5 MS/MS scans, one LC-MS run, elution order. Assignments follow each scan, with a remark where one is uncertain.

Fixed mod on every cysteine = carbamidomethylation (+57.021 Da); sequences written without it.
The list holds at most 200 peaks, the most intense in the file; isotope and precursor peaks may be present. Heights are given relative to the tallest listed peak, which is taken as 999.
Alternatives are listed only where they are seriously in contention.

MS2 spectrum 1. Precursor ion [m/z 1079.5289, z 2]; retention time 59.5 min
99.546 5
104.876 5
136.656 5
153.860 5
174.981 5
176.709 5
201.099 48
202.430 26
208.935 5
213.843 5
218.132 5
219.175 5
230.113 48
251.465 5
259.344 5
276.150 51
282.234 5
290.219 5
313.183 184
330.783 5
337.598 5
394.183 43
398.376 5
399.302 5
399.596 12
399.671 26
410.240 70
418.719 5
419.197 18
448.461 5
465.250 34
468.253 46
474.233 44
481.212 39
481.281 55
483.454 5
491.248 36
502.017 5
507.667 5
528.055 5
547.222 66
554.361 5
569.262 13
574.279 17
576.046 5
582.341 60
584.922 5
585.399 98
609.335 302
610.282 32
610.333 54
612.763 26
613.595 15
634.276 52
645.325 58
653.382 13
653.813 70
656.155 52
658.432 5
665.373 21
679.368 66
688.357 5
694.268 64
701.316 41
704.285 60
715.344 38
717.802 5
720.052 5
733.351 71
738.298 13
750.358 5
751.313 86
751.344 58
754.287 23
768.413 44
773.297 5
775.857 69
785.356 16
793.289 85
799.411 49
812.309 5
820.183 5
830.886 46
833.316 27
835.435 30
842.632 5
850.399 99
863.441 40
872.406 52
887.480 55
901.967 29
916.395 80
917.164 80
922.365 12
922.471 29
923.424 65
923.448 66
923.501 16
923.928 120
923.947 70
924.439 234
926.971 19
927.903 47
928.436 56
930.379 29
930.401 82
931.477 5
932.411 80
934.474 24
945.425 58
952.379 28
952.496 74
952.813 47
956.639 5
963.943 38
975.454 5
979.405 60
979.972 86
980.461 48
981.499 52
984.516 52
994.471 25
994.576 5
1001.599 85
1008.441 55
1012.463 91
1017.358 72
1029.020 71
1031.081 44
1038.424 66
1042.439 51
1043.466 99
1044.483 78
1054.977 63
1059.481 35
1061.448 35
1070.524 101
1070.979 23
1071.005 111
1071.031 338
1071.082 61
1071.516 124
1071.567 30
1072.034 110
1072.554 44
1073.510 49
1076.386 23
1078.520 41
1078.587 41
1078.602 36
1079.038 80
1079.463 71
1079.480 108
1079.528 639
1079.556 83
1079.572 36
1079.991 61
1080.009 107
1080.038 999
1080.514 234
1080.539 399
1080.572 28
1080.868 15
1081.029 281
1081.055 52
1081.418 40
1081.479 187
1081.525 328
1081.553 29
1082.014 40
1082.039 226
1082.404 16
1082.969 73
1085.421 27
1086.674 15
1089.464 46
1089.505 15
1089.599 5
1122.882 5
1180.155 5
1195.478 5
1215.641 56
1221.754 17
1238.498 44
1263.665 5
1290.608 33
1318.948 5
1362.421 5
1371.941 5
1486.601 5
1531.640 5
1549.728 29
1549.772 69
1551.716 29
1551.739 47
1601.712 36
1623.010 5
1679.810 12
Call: QALPAQPESLCIVEMGGTEK
Conf.: good, 95%
Calculated mass: 2157.0446 Da | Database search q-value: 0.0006 | Species: Homo sapiens
Identified fragments: 1079.528 p(2+); 609.335 b6; 313.183 b3; 1071.516 p-17(2+)+i; 1071.005 p-17(2+); 1070.524 p-18(2+); 850.399 y8; 979.972 y18(2+); 410.240 b4; 653.813 y12-17(2+); 923.947 y17(2+)+i; 923.448 y17(2+); 751.344 y7; 481.281 b5; 610.333 b6+i; 830.886 y15-17(2+); 491.248 y5; 610.282 y11-17(2+); 835.435 b8; 922.471 b9; 1549.728 y14

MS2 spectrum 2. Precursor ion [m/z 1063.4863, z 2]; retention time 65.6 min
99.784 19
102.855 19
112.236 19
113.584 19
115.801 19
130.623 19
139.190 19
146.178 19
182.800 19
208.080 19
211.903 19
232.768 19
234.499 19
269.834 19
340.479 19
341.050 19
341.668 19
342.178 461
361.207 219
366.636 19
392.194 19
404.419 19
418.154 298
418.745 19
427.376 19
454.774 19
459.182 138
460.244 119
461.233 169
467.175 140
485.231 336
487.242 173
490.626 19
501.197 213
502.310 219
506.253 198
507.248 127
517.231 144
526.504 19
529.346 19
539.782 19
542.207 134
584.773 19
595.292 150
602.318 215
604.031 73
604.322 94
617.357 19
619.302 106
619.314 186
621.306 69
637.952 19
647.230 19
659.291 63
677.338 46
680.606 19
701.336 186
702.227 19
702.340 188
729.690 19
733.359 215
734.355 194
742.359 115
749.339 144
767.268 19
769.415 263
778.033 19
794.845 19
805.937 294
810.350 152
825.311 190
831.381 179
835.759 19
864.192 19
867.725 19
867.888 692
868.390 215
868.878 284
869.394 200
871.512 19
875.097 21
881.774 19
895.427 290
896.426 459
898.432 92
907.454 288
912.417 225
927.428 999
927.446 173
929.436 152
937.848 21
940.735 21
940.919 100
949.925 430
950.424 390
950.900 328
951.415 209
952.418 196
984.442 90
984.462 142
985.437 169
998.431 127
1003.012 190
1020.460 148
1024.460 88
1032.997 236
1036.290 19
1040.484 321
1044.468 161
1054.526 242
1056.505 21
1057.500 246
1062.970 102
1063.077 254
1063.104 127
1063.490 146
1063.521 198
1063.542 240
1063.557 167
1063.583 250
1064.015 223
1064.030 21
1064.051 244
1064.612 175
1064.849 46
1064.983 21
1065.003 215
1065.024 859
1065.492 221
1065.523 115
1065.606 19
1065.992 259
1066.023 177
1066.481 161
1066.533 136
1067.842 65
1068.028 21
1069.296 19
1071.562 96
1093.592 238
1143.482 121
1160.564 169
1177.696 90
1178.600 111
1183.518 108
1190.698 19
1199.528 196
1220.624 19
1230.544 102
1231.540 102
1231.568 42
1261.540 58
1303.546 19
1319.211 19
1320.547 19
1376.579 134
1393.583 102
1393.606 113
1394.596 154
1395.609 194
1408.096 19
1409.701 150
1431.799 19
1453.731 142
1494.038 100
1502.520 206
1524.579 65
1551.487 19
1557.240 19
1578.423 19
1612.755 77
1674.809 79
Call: VEYPIMYSTDPENGHIFN
Conf.: tentative, 60%
Not ruled out: something else (tentative, 40%)
Identified fragments: 927.428 y8; 867.888 y15(2+); 896.426 b7; 602.318 b5; 733.359 b6; 868.390 y15(2+)+i; 1199.528 b10; 701.336 y6; 810.350 y14-18(2+); 467.175 YSTD internal; 1376.579 y12-17; 1393.606 y12; 1230.544 y11; 1231.540 y11+i; 940.919 y16-17(2+); 1024.460 y9-18

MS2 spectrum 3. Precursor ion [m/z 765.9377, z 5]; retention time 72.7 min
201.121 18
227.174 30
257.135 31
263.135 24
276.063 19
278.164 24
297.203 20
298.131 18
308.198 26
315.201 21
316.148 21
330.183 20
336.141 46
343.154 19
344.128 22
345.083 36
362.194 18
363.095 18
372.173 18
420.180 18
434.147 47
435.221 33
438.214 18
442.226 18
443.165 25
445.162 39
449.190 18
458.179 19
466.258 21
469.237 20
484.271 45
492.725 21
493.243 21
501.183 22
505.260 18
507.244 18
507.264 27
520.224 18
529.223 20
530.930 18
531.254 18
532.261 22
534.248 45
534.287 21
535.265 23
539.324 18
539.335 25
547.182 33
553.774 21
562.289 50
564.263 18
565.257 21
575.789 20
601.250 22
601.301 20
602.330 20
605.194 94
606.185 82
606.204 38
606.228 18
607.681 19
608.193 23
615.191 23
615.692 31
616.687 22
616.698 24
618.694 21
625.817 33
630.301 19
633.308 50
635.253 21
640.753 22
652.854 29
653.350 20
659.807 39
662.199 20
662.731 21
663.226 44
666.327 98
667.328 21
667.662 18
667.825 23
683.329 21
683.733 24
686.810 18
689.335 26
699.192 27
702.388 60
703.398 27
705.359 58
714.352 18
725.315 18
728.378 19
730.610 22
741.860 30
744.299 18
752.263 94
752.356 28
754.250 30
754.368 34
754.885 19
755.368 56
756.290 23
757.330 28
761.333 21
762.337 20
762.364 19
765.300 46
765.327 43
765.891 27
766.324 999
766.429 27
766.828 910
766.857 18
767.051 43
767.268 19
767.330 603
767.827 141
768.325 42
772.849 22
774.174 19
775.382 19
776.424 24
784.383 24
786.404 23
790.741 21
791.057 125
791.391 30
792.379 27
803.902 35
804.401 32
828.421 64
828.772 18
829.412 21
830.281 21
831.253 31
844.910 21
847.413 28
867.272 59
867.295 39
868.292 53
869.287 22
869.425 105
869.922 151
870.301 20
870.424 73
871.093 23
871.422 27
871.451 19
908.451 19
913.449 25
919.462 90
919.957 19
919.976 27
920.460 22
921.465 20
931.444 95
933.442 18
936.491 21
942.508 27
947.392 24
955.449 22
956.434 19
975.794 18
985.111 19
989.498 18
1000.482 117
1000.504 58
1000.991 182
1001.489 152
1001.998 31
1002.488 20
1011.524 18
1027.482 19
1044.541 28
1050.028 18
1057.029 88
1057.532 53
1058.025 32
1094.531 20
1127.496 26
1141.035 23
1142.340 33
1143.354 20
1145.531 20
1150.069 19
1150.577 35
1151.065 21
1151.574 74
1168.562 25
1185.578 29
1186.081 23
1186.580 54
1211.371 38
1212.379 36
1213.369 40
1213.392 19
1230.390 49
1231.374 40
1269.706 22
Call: HFCCFDCDSILAGEIYVMVNDKPVCKPCYVK at M+1
Conf.: firm, 99%
Calculated mass: 3823.6999 Da | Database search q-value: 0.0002 | Species: Homo sapiens
Identified fragments: 869.922 y14(2+)+i; 869.425 y14(2+); 666.327 y5; 605.194 b4; 752.263 b5; 1057.029 y17(2+); 606.185 b9-18(2+); 1151.574 y9+i; 870.424 y14(2+)+2i; 828.421 y21(3+); 1000.504 y16(2+); 1186.580 y20(2+)+2i; 868.292 b6+i; 1057.532 y17(2+)+i; 434.147 b6(2+); 663.226 b10-18(2+)+i; 445.162 b3; 867.295 b6; 1211.371 b9-18; 345.083 CDS-18 internal; 1212.379 b9-18+i; 803.902 y13(2+); 1150.577 y9; 754.368 y12(2+); 1142.340 b8; 804.401 y13(2+)+i; 1058.025 y17(2+)+2i; 615.692 b9(2+)+i; 257.135 a2; 1185.578 y20(2+); 507.264 IYVM internal; 1127.496 y28(3+); 1186.081 y20(2+)+i; 615.191 b9(2+); 493.243 YVMV internal; 662.731 b10-18(2+); 667.328 y5+i; 790.741 y20(3+); 316.148 DSI internal; 330.183 VMV internal; 575.789 y9(2+); 1150.069 y19(2+); 1213.392 b9-18+2i; 363.095 CDS internal; 505.260 EIYV internal; 520.224 PCYV internal

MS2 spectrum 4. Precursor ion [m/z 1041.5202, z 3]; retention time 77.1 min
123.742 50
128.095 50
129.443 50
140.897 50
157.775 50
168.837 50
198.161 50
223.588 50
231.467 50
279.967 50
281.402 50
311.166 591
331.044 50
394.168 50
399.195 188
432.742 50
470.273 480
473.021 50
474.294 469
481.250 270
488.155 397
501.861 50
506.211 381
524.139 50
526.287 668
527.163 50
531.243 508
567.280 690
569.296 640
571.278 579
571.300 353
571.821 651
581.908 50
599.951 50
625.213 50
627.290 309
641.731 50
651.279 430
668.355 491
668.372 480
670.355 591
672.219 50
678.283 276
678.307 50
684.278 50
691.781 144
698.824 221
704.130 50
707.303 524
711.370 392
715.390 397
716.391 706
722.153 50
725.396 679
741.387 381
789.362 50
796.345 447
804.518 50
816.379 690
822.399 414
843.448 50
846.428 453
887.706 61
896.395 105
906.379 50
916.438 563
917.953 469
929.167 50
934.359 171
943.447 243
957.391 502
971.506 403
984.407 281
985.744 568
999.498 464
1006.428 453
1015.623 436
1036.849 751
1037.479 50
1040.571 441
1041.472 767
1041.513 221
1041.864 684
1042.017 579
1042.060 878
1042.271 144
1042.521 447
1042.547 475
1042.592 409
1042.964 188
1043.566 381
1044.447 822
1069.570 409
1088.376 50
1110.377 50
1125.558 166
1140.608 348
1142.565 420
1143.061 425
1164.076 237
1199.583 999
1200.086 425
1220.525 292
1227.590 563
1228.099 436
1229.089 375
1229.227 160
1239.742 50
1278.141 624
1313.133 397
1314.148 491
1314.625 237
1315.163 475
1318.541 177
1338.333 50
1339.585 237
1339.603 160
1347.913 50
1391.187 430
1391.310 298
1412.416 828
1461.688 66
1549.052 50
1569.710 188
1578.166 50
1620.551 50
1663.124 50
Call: none found

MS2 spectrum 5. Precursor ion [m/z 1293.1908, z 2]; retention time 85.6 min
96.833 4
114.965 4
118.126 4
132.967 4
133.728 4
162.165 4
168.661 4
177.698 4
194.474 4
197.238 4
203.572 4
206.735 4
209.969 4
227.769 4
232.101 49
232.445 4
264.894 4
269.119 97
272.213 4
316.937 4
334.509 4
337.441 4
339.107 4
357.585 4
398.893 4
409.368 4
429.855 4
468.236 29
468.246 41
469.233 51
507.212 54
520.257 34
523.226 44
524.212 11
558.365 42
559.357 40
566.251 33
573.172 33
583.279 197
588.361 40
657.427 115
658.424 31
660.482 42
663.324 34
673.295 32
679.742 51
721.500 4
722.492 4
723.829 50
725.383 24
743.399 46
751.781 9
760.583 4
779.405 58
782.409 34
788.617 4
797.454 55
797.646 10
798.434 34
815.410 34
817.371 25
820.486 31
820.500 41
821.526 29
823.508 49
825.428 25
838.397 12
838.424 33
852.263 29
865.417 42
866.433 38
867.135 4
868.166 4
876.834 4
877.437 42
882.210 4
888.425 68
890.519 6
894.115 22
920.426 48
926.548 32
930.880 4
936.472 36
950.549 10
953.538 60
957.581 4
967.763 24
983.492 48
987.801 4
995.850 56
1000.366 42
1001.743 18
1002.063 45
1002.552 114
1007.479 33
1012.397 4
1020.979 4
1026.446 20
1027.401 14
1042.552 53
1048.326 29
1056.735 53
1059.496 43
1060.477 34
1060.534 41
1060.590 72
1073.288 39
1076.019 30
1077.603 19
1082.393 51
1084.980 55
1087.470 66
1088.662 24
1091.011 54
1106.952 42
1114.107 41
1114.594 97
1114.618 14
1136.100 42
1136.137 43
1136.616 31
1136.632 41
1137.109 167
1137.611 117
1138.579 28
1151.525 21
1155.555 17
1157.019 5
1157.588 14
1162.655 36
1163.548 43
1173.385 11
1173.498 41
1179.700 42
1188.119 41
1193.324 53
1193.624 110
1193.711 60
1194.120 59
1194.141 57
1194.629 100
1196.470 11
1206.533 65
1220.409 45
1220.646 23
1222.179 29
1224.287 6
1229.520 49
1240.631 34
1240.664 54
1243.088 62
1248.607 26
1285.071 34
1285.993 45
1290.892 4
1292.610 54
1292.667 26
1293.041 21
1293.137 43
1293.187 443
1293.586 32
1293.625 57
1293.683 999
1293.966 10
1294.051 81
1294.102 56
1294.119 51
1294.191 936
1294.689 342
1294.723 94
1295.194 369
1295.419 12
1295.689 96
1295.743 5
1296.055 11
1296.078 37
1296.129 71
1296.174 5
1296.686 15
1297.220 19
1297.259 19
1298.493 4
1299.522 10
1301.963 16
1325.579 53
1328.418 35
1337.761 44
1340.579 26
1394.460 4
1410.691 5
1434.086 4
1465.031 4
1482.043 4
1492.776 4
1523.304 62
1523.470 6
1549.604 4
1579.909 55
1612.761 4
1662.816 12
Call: SLNPGNPVNNQIFLQEYVANLLK
Conf.: tentative, 55%
Not ruled out: something else (tentative, 45%)
Identified fragments: 1293.683 p(2+)+i; 1293.187 p(2+); 583.279 b6; 657.427 y6; 953.538 y16(2+); 779.405 b8; 1240.664 y22-18(2+); 469.233 b5; 1002.063 y17(2+); 1337.761 y11; 558.365 y5; 1136.100 y20(2+); 566.251 b6-17; 1007.479 b10; 658.424 y6+i; 820.486 y7; 1248.607 b12; 1077.603 y9

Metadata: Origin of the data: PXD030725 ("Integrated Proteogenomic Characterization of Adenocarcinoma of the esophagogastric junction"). Taxon: Homo sapiens. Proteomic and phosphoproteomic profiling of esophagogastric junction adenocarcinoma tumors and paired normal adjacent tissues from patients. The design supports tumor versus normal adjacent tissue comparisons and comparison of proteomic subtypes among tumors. Sample details: material: esophagogastric junction tissue. Protease: trypsin. Mass spectrometer used: autoflex.